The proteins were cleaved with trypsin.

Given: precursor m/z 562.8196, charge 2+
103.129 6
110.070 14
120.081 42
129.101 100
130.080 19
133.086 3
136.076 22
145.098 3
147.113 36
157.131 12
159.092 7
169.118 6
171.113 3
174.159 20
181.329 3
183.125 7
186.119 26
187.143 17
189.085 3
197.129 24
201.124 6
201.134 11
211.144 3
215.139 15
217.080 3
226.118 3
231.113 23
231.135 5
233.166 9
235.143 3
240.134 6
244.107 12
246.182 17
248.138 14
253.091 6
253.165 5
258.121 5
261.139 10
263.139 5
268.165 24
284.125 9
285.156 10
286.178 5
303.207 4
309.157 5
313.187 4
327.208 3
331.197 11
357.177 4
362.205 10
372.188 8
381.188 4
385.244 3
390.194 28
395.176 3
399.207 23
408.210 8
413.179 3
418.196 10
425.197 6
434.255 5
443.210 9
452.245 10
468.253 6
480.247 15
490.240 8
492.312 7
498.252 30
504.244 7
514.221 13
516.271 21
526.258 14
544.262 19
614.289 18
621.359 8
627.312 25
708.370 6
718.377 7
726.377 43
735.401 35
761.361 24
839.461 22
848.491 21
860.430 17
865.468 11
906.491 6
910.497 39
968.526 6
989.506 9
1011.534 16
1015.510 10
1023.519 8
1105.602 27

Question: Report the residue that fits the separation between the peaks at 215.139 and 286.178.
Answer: The gap comes to 71.039. The residue that fits is alanine (A), residue mass 71.037.

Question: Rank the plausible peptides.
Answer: LTAIVIDHDK - secure, 99%

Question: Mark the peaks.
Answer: 110.070 = imm(H) | 129.101 = y1-H2O | 147.113 = y1 | 187.143 = a2 | 197.129 = b2-H2O | 215.139 = b2 | 268.165 = b3-H2O | 286.178 = b3 | 381.188 = y3-H2O | 385.244 = int. TAIV | 514.221 = y4 | 627.312 = y5 | 708.370 = y6-H2O | 726.377 = y6 | 839.461 = y7 | 910.497 = y8

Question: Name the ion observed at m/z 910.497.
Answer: The peak at m/z 910.497 is y8: the last 8 residues (AIVIDHDK), charge 1+.

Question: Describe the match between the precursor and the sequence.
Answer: The calculated m/z equals 562.8191; accordingly, the error equals +0.8 ppm.